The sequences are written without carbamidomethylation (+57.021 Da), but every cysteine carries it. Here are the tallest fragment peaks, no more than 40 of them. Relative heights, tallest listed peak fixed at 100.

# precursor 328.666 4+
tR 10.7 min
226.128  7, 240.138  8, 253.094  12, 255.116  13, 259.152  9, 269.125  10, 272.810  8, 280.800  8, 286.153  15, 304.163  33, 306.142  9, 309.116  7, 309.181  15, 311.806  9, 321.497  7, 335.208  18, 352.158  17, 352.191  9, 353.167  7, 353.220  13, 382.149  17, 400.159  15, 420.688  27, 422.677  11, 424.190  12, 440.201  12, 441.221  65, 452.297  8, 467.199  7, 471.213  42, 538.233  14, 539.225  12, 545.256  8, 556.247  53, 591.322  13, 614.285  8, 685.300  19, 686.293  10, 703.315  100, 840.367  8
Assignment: EKITHFDHER (confidence 99%)
Modified residues: none
Theoretical neutral mass: 1310.6367 Da
Cleavages seen: 6 of 9
Fragment ions:
703.32  y5
441.22  y3
556.25  y4
471.21  y7^2
304.16  y2
420.69  y6^2
685.30  y5-18
352.16  y5^2
286.15  y2-18
400.16  HFD internal
538.23  y4-18
591.32  b5-18
353.22  b3-18
424.19  y3-17
539.23  y4-17
253.09  DH internal
686.29  y5-17
280.80  y6^3
840.37  y6
240.14  b2-18

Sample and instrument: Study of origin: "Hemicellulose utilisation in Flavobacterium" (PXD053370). Origin (species): Flavobacterium sp. F52. Recorded for this sample: strain: DSM2064 (UW101); material: whole cells; medium: minimal A medium with xyloglucan. Protein cleavage by trypsin. Data acquired on Orbitrap Fusion.